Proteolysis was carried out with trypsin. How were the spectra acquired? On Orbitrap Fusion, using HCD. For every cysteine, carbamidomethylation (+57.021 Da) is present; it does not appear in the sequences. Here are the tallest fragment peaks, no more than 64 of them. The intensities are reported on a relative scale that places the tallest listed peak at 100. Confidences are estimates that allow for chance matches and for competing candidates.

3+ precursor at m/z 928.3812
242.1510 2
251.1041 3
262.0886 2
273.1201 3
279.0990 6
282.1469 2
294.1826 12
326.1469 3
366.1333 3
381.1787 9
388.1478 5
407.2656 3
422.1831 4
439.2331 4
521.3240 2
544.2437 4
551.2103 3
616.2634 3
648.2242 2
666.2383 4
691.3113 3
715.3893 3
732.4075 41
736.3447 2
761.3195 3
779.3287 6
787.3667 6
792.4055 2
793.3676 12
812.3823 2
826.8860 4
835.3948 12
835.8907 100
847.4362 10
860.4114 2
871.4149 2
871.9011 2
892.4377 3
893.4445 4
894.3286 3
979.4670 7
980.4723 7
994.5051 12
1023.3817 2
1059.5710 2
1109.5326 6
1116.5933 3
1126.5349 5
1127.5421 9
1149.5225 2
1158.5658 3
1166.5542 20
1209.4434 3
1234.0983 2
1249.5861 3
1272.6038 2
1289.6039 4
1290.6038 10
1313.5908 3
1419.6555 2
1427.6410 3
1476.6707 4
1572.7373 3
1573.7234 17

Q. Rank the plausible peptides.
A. {"YDSGQDLDEEGM[+15.9949]NM[+15.9949]GDFDPNNIFK": "confident"}

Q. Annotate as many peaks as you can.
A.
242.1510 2 unknown
251.1041 3 a2
262.0886 2 unknown
273.1201 3 int(SGQ)
279.0990 6 b2
282.1469 2 unknown
294.1826 12 y2
326.1469 3 int(PNN)
366.1333 3 b3
381.1787 9 unknown
388.1478 5 int(DSGQ)
407.2656 3 y3
422.1831 4 unknown
439.2331 4 int(PNNI)
521.3240 2 unknown
544.2437 4 unknown
551.2103 3 b5
616.2634 3 unknown
648.2242 2 b6-H2O
666.2383 4 b6
691.3113 3 unknown
715.3893 3 y6-NH3
732.4075 41 y6
736.3447 2 unknown
761.3195 3 b7-H2O
779.3287 6 b7
787.3667 6 unknown
792.4055 2 unknown
793.3676 12 unknown
812.3823 2 unknown
826.8860 4 unknown
835.3948 12 unknown
835.8907 100 unknown
847.4362 10 y7
860.4114 2 unknown
871.4149 2 unknown
871.9011 2 unknown
892.4377 3 unknown
893.4445 4 unknown
894.3286 3 unknown
979.4670 7 unknown
980.4723 7 unknown
994.5051 12 y8
1023.3817 2 unknown
1059.5710 2 unknown
1109.5326 6 y9
1116.5933 3 unknown
1126.5349 5 unknown
1127.5421 9 unknown
1149.5225 2 y10-NH3
1158.5658 3 unknown
1166.5542 20 y10
1209.4434 3 unknown
1234.0983 2 unknown
1249.5861 3 y11-CH4SO
1272.6038 2 unknown
1289.6039 4 unknown
1290.6038 10 unknown
1313.5908 3 y11
1419.6555 2 unknown
1427.6410 3 y12
1476.6707 4 unknown
1572.7373 3 unknown
1573.7234 17 unknown

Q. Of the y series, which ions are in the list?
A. y2, y3, y6, y7, y8, y9, y10, y11 and y12.

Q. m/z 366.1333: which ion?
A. You are looking at b3 at m/z 366.1333, which corresponds to the first 3 residues (YDS), charge 1+.

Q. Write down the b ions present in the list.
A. b2, b3, b5, b6 and b7.

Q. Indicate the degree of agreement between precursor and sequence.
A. Computed m/z 928.3743, giving +7.4 ppm error.